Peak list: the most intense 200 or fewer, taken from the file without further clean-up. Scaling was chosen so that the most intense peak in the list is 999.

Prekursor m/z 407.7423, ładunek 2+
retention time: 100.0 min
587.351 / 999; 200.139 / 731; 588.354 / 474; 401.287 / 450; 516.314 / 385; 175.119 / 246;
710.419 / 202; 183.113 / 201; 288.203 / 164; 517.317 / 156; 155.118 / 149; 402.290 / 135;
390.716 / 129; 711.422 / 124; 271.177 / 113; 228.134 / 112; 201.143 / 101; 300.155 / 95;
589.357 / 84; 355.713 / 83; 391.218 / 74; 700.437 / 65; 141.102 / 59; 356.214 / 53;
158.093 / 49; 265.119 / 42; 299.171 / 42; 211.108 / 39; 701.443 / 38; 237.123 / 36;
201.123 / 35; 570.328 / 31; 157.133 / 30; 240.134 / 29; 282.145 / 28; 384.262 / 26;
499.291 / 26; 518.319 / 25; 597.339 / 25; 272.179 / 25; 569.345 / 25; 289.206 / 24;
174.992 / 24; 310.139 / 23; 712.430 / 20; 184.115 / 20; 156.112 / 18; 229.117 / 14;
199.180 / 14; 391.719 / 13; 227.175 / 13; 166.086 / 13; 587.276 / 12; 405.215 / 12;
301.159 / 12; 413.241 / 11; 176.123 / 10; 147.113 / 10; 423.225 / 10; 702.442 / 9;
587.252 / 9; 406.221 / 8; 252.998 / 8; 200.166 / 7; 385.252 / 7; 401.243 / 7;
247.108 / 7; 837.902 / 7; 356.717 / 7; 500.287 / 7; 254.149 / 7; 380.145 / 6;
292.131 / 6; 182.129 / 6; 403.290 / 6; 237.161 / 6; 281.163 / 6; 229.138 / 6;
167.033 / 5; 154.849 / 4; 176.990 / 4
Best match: NLADILR
Probability: 99%
Mods: none
Formula: C35H63N11O11
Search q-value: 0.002
Observed mass: 813.470 Da
Interpreted peaks:
158.093  y1-NH3
175.119  y1
176.123  y1 13C
199.180  internal IL-CO
200.139  a2
201.123  internal DI-CO
201.143  a2 13C
211.108  b2-NH3
227.175  internal IL
228.134  b2
229.117  internal DI
229.138  b2 13C
271.177  a3
272.179  a3 13C
281.163  b3-H2O
282.145  b3-NH3
288.203  y2
289.206  y2 13C
299.171  b3
300.155  internal LAD
301.159  internal LAD 13C
384.262  y3-NH3
401.287  y3
402.290  y3 13C
403.290  y3 13C2
413.241  internal LADI
499.291  y4-NH3
516.314  y4
517.317  y4 13C
518.319  y4 13C2
569.345  y5-H2O
570.328  y5-NH3
587.351  y5
588.354  y5 13C
589.357  y5 13C2
700.437  y6
701.443  y6 13C
702.442  y6 13C2

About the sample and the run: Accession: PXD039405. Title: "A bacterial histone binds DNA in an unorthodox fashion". The enzyme used for digestion was trypsin. Spectra were acquired by HCD fragmentation.